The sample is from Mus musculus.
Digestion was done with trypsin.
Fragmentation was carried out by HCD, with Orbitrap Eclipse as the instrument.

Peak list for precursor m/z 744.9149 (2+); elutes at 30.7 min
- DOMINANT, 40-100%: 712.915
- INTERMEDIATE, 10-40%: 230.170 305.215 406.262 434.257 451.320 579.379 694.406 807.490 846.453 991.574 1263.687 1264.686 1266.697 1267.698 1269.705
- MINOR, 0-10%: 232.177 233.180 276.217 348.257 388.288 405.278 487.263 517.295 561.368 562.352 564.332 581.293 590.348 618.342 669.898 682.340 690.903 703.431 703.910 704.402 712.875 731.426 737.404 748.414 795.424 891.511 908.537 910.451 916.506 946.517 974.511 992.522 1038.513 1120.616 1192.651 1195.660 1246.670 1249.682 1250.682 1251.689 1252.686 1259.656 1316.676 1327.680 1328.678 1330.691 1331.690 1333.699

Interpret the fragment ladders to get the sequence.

With a charge of 2+, the precursor at m/z 744.9149 amounts to 1487.815 Da as a neutral molecule.

Reading from the C-terminal end, the y series starts at water plus a proton (19.018):
y1 451.320: +432.302 = K(+304.21)
y2 579.379: +128.059 = Q
y3 694.406: +115.027 = D
y4 807.490: +113.084 = L/I
y5 908.537: +101.047 = T
Subtract the last y ion from the whole peptide (MH+): 580.29 = tentatively E + M(+15.99), after taking off the terminal +304.21, order unknown

For the b series, read from the N-terminus and start from a proton (1.007):
b1 434.257: +433.250 = E with the terminal +304.21
b2 581.293: +147.036 = M(+15.99)
b3 682.340: +101.047 = T
b4 795.424: +113.084 = L/I
b5 910.451: +115.027 = D
b6 1038.513: +128.062 = Q
Interval from the last b ion to the full peptide (MH+ less H2O): 432.30 = K(+304.21)

Match = (+304.21)-EM(+15.99)TLDQK(+304.21), mass (calc.) = 1487.815 Da. The ladders do not distinguish L from I.

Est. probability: 99%
Labelled peaks: 305.215 [tag ion], 406.262 [a1], 434.257 [b1], 451.320 [y1], 517.295 [b2-CH4SO], 561.368 [y2-H2O], 562.352 [y2-NH3], 579.379 [y2], 581.293 [b2], 618.342 [b3-CH4SO], 682.340 [b3], 694.406 [y3], 712.915 [precursor-CH4SO^2], 731.426 [b4-CH4SO], 795.424 [b4], 807.490 [y4], 846.453 [b5-CH4SO], 891.511 [y5-NH3], 908.537 [y5], 910.451 [b5], 974.511 [b6-CH4SO], 991.574 [y6-CH4SO], 1038.513 [b6]